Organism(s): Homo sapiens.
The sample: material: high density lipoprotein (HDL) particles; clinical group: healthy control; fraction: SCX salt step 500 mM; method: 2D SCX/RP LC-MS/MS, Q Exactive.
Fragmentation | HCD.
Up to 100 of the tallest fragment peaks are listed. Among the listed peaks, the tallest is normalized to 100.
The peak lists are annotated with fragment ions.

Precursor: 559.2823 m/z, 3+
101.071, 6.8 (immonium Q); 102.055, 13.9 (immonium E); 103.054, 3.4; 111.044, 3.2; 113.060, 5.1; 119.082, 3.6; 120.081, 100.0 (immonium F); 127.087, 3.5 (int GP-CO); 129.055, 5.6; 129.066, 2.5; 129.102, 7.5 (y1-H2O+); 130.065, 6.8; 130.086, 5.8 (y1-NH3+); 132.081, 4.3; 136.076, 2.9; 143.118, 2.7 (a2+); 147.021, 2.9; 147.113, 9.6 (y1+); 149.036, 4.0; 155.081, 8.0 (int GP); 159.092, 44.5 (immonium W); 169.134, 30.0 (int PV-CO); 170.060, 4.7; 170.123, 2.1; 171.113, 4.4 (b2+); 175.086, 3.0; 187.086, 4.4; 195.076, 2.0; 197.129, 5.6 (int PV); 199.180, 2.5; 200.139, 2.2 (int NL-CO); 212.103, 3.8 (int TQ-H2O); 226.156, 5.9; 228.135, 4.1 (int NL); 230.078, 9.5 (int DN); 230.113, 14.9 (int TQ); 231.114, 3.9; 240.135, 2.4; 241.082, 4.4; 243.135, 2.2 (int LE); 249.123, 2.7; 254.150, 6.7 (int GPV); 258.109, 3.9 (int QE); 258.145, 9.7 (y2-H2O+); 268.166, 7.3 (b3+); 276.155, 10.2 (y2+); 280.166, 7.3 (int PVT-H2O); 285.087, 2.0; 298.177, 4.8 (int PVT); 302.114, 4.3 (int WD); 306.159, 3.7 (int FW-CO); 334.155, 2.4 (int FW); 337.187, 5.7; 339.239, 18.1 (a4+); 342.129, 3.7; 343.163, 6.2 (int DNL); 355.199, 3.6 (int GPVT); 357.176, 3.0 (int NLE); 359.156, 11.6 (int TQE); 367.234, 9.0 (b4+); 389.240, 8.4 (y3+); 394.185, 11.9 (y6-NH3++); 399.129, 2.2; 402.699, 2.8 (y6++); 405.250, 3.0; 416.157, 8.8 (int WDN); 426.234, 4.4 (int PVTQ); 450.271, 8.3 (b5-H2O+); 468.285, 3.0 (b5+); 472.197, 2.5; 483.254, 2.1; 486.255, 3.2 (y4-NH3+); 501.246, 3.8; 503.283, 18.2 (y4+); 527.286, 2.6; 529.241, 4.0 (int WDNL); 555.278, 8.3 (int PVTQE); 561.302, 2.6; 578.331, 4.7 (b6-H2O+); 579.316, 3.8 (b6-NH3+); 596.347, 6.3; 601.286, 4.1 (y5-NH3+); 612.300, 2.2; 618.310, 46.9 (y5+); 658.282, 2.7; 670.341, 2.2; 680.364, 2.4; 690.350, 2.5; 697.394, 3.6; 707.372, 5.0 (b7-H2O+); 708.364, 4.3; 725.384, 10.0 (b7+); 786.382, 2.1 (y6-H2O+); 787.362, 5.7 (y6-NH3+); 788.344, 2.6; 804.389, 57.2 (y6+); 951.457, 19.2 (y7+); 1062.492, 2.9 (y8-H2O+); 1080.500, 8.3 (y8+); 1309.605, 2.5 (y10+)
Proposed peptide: LGPVTQEFWDNLEK - very high, 99%
PTMs: none; Formula: C77H114N18O24; Theoretical neutral mass: 1674.8253 Da; Error: -0.2 ppm; Bond coverage: 12 of 13; Source protein: Apolipoprotein A-I (APOA1, P02647); Residues the ladder does not order: L1-G2